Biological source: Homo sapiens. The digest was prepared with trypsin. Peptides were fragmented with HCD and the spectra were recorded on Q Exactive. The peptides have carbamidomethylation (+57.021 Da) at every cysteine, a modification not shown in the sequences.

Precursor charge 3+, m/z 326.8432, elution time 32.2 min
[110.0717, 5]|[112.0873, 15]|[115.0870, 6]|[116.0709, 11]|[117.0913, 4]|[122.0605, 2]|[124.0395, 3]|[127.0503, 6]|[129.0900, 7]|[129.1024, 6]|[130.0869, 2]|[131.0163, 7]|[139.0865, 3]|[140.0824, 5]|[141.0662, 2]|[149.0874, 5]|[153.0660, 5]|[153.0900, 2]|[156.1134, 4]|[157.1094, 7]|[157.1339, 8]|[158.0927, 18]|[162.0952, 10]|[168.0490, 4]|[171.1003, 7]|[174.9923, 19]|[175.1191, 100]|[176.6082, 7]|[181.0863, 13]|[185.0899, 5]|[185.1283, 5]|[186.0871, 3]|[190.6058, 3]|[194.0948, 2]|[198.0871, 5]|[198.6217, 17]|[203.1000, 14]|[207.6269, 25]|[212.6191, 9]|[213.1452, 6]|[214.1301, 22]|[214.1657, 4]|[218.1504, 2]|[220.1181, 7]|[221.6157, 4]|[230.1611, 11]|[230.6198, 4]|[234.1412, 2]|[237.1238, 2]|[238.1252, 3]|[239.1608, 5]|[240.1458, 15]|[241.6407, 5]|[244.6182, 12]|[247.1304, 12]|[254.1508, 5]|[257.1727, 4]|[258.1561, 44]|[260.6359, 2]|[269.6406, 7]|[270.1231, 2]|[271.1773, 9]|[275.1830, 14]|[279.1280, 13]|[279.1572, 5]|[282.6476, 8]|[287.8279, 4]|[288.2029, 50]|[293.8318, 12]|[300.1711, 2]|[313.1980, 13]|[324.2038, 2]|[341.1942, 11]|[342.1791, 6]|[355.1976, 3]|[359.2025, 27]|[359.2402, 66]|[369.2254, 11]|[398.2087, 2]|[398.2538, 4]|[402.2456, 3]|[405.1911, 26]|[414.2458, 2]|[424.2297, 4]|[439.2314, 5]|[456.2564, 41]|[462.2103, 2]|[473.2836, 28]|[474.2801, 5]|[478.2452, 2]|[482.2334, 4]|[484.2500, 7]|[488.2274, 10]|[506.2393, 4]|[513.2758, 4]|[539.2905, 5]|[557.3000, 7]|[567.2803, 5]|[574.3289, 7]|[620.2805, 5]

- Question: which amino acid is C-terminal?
  Arginine, i.e. R.

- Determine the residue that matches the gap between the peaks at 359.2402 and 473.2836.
  Gap of 114.0434 observed, consistent with residue mass 114.0429 for asparagine (N).

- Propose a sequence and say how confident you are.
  {"RTM[+15.9949]TNALR": "near certain, 99%"}

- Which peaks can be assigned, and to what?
  y1 175.1191 | y2 288.2029 | y3 359.2402 | y4 473.2836 | y5 574.3289 | b2 258.1561 | b3 405.1911 | b3^2+ 203.1000 | b4 506.2393 | b5 620.2805 | y1-18 157.1094 | y1-17 158.0927 | y2-17 271.1773 | y4-17 456.2564 | y5-17 557.3000 | y5-17^2+ 279.1572 | b2-18 240.1458 | b3-64 341.1942 | b3-18^2+ 194.0948 | b4-18 488.2274 | b4-18^2+ 244.6182 | a2 230.1611 | a4 478.2452 | internal AL-28 157.1339 | internal AL 185.1283 | internal NA 186.0871 | Imm-R-17 112.0873

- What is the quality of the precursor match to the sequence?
  Referenced to the computed m/z of 326.8432, the error is +0.1 ppm.

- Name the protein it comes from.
  26S proteasome non-ATPase regulatory subunit 3 (PSMD3, O43242), residues 307 to 314.

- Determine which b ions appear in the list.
  b2, b3, b4 and b5.